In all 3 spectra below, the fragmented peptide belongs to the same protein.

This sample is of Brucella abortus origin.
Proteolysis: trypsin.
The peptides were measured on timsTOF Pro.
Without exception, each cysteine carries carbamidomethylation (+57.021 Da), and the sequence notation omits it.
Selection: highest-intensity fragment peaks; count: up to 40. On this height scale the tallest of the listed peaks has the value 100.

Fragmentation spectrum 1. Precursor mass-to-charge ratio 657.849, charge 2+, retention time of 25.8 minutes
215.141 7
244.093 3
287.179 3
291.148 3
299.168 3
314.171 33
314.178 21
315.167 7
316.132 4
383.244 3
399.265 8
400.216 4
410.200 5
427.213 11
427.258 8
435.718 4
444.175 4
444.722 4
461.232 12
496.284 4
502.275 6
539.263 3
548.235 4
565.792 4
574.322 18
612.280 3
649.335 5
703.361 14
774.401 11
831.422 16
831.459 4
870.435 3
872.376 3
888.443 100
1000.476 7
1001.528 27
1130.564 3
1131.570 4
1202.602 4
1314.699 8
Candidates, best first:
1) LAELGGAEINEAK [99%]
Identified fragments: int. NE at 244.09, b3 at 314.17, b4 at 427.26, y9-H2O++ at 435.72, y9++ at 444.72, y4 at 461.23, y11++ at 565.79, y5 at 574.32, p-NH3++ at 649.34, y6 at 703.36, y7 at 774.40, y8 at 831.42, y9-H2O at 870.44, y9 at 888.44, y10 at 1001.53, y11 at 1130.56, y11 M+1 at 1131.57, p at 1314.70

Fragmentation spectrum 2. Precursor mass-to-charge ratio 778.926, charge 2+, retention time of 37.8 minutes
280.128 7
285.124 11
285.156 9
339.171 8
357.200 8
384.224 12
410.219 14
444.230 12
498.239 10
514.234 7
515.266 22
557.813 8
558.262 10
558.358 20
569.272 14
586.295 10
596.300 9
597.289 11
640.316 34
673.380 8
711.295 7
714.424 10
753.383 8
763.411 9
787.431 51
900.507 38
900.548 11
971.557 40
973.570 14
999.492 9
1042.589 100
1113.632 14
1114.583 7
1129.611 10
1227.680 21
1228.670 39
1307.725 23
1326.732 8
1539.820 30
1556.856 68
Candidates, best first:
1) MVVNAAALNDQGLIK [99%]
Identified fragments: int. VNA at 285.16, int. VVNA at 384.22, b4 at 444.23, b5-NH3 at 498.24, b5 at 515.27, y5 at 558.36, b6-NH3 at 569.27, b6 at 586.30, b7-NH3 at 640.32, y6 at 673.38, b8-NH3 at 753.38, y7 at 787.43, y8 at 900.51, y9 at 971.56, b10 at 999.49, y10 at 1042.59, y11 at 1113.63, y12 at 1227.68, y13 at 1326.73, p at 1556.86

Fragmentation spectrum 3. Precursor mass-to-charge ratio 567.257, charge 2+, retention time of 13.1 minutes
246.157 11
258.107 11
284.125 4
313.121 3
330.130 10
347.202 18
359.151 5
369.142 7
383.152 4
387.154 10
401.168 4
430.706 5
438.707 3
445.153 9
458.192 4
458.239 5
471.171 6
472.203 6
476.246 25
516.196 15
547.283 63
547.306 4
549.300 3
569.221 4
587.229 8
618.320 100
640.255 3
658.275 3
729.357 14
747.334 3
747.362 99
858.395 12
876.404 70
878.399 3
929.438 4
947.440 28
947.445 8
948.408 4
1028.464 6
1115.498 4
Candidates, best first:
1) DAAEEAAETAR [99%]
Identified fragments: y2 at 246.16, b3 at 258.11, int. AEE at 330.13, y3 at 347.20, b4-H2O at 369.14, b4 at 387.15, int. AAEE at 401.17, y8++ at 438.71, y4-H2O at 458.24, y4 at 476.25, b5 at 516.20, y5 at 547.28, b6-H2O at 569.22, b6 at 587.23, y6 at 618.32, b7-H2O at 640.26, b7 at 658.28, y7-H2O at 729.36, y7 at 747.36, y8-H2O at 858.40, y8 at 876.40, y9-H2O at 929.44, y9 at 947.45

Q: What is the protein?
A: Tyrosine--tRNA ligase (tyrS, Q57DI5).

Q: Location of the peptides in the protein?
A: LAELGGAEINEAK (287-299), DAAEEAAETAR (314-324), MVVNAAALNDQGLIK (389-403).

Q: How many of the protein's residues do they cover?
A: The sequence coverage is 39 of 417 residues, equal to 9%.